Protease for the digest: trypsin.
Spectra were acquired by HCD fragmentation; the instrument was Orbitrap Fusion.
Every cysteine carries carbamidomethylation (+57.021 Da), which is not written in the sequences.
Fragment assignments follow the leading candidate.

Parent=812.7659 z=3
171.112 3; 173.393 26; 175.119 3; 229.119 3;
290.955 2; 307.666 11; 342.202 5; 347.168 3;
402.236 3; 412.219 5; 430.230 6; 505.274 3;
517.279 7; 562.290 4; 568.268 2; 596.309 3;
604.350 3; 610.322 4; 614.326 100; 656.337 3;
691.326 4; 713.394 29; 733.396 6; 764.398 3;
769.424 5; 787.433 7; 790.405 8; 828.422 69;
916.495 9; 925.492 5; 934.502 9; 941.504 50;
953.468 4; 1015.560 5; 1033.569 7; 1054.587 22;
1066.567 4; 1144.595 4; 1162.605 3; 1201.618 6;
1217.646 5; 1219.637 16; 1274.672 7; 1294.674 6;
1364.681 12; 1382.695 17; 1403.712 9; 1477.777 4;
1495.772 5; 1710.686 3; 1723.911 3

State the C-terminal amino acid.
It is arginine (R).

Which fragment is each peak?
175.119 y1 +R; 347.168 y3 +GD; 517.279 y5 +GL; 614.326 y6 +P; 307.666 y6++; 713.394 y7 +V; 828.422 y8 +D; 941.504 y9 +L; 1054.587 y10 +L; 1217.646 y11 +Y; 1274.672 y12 +G; 1403.712 y13 +E; 171.112 b2 +VA; 430.230 b5 +TGT; 787.433 b8 +PFL; 934.502 b9 +F; 1033.569 b10 +V; 1162.605 b11 +E; 1219.637 b12 +G; 1382.695 b13 +Y; 1495.772 b14 +L; 1723.911 b16 +LD; 596.309 y6-H2O; 412.219 b5-H2O; 656.337 b7-H2O; 769.424 b8-H2O; 916.495 b9-H2O; 1015.560 b10-H2O; 1144.595 b11-H2O; 1201.618 b12-H2O; 1364.681 b13-H2O; 1477.777 b14-H2O; 402.236 a5; 229.119 VE internal; 342.202 LLD internal; 604.350 PFLFV internal; 733.396 PFLFVE internal

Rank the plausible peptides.
VATGTPFLFVEGYLLDVPGLGDR
How sure: near certain
Other candidates: n/a

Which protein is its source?
Putative sugar kinase YdjH (ydjH, A0A0D8FYT1), residues 147 to 169.

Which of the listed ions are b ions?
b2, b5, b8, b9, b10, b11, b12, b13, b14 and b16.

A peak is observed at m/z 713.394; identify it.
m/z 713.394, ion y7, the last 7 residues (VPGLGDR), charge 1+.

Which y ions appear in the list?
y1, y3, y5, y6, y7, y8, y9, y10, y11, y12 and y13.